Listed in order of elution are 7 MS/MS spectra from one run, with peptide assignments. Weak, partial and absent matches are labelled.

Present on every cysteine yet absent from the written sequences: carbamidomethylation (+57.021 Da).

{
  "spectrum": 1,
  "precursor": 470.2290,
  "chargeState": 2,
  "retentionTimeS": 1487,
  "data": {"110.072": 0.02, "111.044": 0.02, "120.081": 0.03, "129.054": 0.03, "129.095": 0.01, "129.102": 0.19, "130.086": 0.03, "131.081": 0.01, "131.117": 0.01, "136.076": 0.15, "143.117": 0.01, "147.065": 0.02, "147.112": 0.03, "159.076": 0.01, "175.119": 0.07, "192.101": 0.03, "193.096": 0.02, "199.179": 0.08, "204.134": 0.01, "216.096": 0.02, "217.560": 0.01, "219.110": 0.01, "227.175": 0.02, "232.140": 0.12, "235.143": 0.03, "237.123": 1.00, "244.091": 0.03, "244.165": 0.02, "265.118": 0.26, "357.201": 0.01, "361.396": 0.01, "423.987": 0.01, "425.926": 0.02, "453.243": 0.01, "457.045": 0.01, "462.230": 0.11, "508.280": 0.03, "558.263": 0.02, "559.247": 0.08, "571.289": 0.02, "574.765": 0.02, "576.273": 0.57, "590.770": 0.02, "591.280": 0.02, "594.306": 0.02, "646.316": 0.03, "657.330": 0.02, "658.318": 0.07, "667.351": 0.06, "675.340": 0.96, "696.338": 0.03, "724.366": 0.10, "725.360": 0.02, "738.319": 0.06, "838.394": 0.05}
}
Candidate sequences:
#1 TYVNTEGR (99%)
Elemental formula: C39H62N12O15
From protein: NADH-ubiquinone oxidoreductase 75 kDa subunit, mitochondrial (NDUFS1, P28331)
Protein's organism: Homo sapiens
What each peak is: 175.119: y1, 232.140: y2, 462.230: y4, 576.273: y5, 675.340: y6, 265.118: b2, 558.263: y5-18, 559.247: y5-17, 657.330: y6-18, 658.318: y6-17, 237.123: a2, 216.096: internal NT, 136.076: imm Y

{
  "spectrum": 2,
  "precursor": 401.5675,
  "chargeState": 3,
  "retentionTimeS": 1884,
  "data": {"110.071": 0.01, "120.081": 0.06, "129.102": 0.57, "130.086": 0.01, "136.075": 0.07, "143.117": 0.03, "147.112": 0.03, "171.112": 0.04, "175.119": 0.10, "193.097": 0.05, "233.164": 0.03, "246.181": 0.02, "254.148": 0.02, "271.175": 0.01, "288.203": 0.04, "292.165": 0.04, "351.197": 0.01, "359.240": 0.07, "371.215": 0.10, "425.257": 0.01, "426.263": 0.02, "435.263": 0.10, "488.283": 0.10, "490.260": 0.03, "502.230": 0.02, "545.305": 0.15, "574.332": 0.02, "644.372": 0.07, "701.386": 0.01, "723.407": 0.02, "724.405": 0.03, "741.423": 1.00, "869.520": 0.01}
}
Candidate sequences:
#1 LGYKPGVEAIR (99%)
Elemental formula: C55H91N15O15
From protein: NADH-ubiquinone oxidoreductase 75 kDa subunit, mitochondrial (NDUFS1, P28331)
Protein's organism: Homo sapiens
What each peak is: 175.119: y1, 288.203: y2, 359.240: y3, 488.283: y4, 644.372: y6, 741.423: y7, 371.215: y7(2+), 869.520: y8, 435.263: y8(2+), 545.305: y10(2+), 171.112: b2, 271.175: y2-17, 723.407: y7-18, 724.405: y7-17, 426.263: y8-18(2+), 143.117: a2, 254.148: internal PGV, 292.165: internal YK, 136.075: imm Y

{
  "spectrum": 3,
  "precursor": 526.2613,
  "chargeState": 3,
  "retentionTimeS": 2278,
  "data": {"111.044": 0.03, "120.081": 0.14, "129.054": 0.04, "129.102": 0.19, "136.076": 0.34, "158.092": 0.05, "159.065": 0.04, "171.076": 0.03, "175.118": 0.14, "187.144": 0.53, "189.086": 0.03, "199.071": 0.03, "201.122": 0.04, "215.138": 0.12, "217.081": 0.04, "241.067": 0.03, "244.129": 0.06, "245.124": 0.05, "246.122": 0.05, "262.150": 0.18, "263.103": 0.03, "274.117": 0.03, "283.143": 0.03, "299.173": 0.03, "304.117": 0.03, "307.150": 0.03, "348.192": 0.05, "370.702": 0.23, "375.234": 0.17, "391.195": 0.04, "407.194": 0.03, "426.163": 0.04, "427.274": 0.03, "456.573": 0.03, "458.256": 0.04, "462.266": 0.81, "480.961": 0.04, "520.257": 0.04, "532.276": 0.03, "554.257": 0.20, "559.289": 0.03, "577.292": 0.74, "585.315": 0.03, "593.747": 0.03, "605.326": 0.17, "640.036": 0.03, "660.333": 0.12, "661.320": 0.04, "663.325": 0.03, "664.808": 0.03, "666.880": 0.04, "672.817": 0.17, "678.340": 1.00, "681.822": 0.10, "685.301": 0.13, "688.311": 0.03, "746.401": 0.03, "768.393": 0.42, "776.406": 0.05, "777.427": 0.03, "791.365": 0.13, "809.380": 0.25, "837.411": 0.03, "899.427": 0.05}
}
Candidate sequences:
#1 TIKDFYMTDSISR (99%)
Elemental formula: C69H109N17O23S
From protein: NADH-ubiquinone oxidoreductase 75 kDa subunit, mitochondrial (NDUFS1, P28331)
Protein's organism: Homo sapiens
What each peak is: 175.118: y1, 262.150: y2, 375.234: y3, 462.266: y4, 577.292: y5, 678.340: y6, 809.380: y7, 681.822: y11(2+), 215.138: b2, 458.256: b4, 605.326: b5, 768.393: b6, 899.427: b7, 158.092: y1-17, 245.124: y2-17, 660.333: y6-18, 661.320: y6-17, 791.365: y7-18, 672.817: y11-18(2+), 187.144: a2, 520.257: prec-18(3+), 189.086: internal TD-28, 199.071: internal TD-18, 201.122: internal SI, 217.081: internal TD, 244.129: internal KD, 263.103: internal DF, 391.195: internal KDF, 426.163: internal DFY, 554.257: internal KDFY, 120.081: imm F, 136.076: imm Y

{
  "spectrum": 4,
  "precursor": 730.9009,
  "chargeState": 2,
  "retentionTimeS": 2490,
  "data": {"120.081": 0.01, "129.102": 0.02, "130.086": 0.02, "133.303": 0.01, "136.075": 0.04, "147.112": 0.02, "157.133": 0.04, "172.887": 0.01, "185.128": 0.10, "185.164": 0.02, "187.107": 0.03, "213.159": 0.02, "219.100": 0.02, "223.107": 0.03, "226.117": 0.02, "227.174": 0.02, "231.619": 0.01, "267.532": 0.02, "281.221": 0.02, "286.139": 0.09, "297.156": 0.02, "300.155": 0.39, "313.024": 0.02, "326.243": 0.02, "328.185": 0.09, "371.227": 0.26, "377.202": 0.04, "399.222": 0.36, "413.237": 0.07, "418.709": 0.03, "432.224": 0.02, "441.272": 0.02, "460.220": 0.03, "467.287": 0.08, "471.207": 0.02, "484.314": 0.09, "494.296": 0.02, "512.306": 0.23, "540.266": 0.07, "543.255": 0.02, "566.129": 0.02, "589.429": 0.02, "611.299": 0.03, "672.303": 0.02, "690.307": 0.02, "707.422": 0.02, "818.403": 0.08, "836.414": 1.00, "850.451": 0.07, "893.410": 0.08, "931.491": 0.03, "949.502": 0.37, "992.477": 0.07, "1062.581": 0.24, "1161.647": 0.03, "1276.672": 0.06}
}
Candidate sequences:
#1 IADVILPGAAYTEK (99%)
Elemental formula: C67H109N15O21
From protein: NADH-ubiquinone oxidoreductase 75 kDa subunit, mitochondrial (NDUFS1, P28331)
Protein's organism: Homo sapiens
What each peak is: 147.112: y1, 377.202: y3, 540.266: y4, 611.299: y5, 836.414: y8, 418.709: y8(2+), 949.502: y9, 1062.581: y10, 1161.647: y11, 1276.672: y12, 185.128: b2, 300.155: b3, 399.222: b4, 512.306: b5, 129.102: y1-18, 130.086: y1-17, 818.403: y8-18, 931.491: y9-18, 494.296: b5-18, 157.133: a2, 371.227: a4, 484.314: a5, 185.164: internal VI-28, 213.159: internal VI, 226.117: internal PGA, 227.174: internal IL, 286.139: internal ADV, 297.156: internal PGAA, 326.243: internal VIL, 328.185: internal DVI, 441.272: internal DVIL, 460.220: internal PGAAY, 136.075: imm Y

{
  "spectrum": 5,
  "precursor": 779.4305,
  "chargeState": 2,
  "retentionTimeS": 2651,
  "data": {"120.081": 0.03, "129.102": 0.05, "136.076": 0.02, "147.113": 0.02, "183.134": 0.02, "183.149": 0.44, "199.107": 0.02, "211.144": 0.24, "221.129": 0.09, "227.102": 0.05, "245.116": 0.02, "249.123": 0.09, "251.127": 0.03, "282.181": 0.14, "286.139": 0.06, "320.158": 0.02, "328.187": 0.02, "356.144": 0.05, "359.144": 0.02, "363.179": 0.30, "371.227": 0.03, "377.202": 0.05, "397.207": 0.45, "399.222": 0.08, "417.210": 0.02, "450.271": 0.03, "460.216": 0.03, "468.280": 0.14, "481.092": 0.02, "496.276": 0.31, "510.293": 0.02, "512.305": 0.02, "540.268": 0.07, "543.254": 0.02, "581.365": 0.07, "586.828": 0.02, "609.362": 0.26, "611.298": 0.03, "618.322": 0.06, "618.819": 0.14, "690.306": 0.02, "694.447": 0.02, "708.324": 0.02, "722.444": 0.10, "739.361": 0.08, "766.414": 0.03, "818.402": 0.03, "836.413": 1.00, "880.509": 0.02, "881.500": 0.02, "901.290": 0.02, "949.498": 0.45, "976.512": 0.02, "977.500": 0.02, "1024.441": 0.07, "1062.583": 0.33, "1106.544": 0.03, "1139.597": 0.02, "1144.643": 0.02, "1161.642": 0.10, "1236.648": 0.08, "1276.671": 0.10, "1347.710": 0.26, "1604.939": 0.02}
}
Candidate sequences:
#1 PIADVILPGAAYTEK (99%)
Elemental formula: C72H116N16O22
From protein: NADH-ubiquinone oxidoreductase 75 kDa subunit, mitochondrial (NDUFS1, P28331)
Protein's organism: Homo sapiens
What each peak is: 147.113: y1, 377.202: y3, 540.268: y4, 611.298: y5, 739.361: y7, 836.413: y8, 949.498: y9, 1062.583: y10, 1161.642: y11, 1276.671: y12, 1347.710: y13, 211.144: b2, 282.181: b3, 397.207: b4, 496.276: b5, 609.362: b6, 722.444: b7, 129.102: y1-18, 818.402: y8-18, 183.149: a2, 468.280: a5, 581.365: a6, 694.447: a7, 286.139: internal ADV, 328.187: internal DVI, 399.222: internal IADV, 460.216: internal PGAAY, 136.076: imm Y

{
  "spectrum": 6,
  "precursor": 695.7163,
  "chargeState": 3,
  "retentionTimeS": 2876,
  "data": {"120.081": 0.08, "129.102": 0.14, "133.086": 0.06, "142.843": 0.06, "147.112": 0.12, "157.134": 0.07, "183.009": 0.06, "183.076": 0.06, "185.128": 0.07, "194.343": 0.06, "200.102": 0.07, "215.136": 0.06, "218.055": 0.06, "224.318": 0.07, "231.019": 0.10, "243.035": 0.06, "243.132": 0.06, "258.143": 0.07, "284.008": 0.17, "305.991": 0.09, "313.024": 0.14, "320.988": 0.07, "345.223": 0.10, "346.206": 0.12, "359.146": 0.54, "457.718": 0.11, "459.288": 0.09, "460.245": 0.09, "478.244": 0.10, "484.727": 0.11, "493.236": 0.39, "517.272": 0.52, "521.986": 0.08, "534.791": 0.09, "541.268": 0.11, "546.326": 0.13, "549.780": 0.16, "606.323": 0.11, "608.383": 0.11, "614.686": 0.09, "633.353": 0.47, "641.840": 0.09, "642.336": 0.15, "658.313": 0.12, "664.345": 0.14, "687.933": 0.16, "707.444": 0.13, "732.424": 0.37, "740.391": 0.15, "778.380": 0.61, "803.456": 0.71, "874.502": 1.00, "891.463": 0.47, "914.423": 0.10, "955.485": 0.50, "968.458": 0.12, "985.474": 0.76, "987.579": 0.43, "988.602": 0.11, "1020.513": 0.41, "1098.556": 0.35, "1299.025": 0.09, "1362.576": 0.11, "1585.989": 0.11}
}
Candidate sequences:
#1 SALQRN[+0.9840]DGAAILAAVSSIAQK (60%)
#2 SALQ[+0.9840]RNDGAAILAAVSSIAQK (35%)
Too few site-determining ions to place the modification firmly.
From protein: NADH-ubiquinone oxidoreductase 75 kDa subunit, mitochondrial (NDUFS1, P28331)
Protein's organism: Homo sapiens
What each peak is for the first candidate: 147.112: y1, 346.206: y3, 459.288: y4, 546.326: y5, 633.353: y6, 732.424: y7, 803.456: y8, 874.502: y9, 987.579: y10, 914.423: b9, 457.718: b9(2+), 985.474: b10, 493.236: b10(2+), 1098.556: b11, 549.780: b11(2+), 606.323: b12(2+), 641.840: b13(2+), 129.102: y1-18, 258.143: y2-17, 968.458: b10-17, 484.727: b10-17(2+), 541.268: b11-17(2+), 157.134: internal AL-28, 185.128: internal AL, 200.102: internal AQ

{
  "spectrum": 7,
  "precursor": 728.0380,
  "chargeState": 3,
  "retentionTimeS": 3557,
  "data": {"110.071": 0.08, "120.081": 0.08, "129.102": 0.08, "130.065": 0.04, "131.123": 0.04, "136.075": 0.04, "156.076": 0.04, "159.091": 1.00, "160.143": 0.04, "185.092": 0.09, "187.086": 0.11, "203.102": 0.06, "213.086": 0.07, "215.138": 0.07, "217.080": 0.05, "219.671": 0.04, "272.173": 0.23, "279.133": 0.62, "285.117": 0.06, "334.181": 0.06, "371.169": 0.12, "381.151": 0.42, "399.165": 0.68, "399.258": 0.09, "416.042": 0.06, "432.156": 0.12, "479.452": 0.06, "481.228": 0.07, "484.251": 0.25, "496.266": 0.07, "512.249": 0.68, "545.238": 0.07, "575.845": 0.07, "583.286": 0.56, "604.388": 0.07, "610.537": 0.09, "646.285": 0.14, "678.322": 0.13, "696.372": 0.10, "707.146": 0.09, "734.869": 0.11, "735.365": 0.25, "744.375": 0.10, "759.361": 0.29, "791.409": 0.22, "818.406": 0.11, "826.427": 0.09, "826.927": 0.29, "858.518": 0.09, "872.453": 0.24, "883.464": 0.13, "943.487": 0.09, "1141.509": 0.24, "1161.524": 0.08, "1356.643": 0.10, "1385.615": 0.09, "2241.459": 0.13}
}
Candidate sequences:
#1 ETWLALLTIMEHTLNHPY (90%)
Elemental formula: C101H152N24O28S
From protein: Carboxypeptidase A1 (CPA1, P15085)
Protein's organism: Homo sapiens
What each peak is: 279.133: y2, 744.375: y6, 1141.509: y9, 678.322: y11(2+), 734.869: y12(2+), 791.409: y13(2+), 883.464: y15(2+), 826.927: b14(2+), 818.406: y14-17(2+), 213.086: b2-18, 399.165: b3-18, 512.249: b4-18, 583.286: b5-18, 696.372: b6-18, 943.487: b16-18(2+), 203.102: a2, 215.138: internal LT, 399.258: internal ALLT, 110.071: imm H, 136.075: imm Y, 159.091: imm W

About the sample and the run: The sample analysed here came from Homo sapiens. Fragmentation by HCD.